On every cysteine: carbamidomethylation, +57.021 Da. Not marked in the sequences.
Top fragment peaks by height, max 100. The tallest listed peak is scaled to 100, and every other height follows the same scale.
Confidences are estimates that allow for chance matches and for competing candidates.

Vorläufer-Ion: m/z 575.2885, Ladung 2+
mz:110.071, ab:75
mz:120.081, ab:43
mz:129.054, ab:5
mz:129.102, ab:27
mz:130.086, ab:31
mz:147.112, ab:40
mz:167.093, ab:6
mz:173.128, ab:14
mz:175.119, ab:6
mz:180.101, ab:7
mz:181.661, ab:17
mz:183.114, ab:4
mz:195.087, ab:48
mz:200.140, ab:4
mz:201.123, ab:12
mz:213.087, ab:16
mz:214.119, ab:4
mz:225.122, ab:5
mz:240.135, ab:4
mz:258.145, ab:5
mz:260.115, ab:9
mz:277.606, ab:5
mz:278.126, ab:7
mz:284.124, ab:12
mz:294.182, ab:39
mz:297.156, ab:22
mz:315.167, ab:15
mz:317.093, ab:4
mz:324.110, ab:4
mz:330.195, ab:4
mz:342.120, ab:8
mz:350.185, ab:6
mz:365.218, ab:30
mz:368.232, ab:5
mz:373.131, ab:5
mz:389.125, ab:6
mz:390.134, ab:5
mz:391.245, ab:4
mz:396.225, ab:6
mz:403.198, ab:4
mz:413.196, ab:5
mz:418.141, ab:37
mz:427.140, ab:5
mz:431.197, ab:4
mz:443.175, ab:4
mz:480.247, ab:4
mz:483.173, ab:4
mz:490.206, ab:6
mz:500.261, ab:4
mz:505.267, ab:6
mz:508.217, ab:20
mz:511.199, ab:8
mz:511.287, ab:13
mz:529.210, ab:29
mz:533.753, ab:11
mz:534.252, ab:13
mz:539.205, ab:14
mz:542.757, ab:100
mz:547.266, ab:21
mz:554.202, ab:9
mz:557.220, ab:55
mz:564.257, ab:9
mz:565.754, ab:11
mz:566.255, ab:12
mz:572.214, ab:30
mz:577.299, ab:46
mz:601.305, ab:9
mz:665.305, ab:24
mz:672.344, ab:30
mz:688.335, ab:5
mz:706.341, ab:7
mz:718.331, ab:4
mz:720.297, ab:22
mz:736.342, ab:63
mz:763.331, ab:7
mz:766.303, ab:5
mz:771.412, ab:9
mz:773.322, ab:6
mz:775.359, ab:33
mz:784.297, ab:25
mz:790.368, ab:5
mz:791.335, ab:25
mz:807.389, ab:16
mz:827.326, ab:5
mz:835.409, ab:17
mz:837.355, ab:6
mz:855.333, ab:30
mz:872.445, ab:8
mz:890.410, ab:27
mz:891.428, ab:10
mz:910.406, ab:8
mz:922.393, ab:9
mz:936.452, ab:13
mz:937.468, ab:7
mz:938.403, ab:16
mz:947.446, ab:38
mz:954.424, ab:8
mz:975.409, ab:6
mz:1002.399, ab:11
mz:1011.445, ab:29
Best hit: GGVTVATNM[Oxidation]AGR (highly likely, 90%)
PTMs: oxidation on M9 | Monoisotopic mass: 1148.5608 Da | Intensity explained: 15% | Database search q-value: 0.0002 | From protein: Protein translocase subunit SecA 1 (secA1, P9WGP5) | Residues: 479-490 | Neutral mass: 1148.562 Da
Fragment assignments:
m/z 736.342: y7
m/z 672.344: y7-CH4SO
m/z 665.305: y6
m/z 297.156: b4-H2O
m/z 835.409: y8
m/z 315.167: b4
m/z 936.452: y9
m/z 564.257: y5
m/z 601.305: y6-CH4SO
m/z 771.412: y8-CH4SO
m/z 396.225: b5-H2O
m/z 175.119: y1
m/z 718.331: y7-H2O
m/z 500.261: y5-CH4SO
m/z 214.119: b3
Apparently also in the isolation window: HGM[Oxidation]TEPDAFK, charge 2, m/z 574.76; its peaks: y1 147.112, b2 195.087, y2 294.182, y3 365.218, y4 480.247, b5 572.214, y5 577.299, y6 706.341, b7 784.297, y7 807.389, b8 855.333, y8 954.424, b9 1002.399, y9 1011.445

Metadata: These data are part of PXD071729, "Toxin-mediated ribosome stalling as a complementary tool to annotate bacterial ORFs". The sample material stems from Mycobacterium tuberculosis H37Rv. The proteins had been digested by trypsin. Acquisition instrument: Orbitrap Eclipse.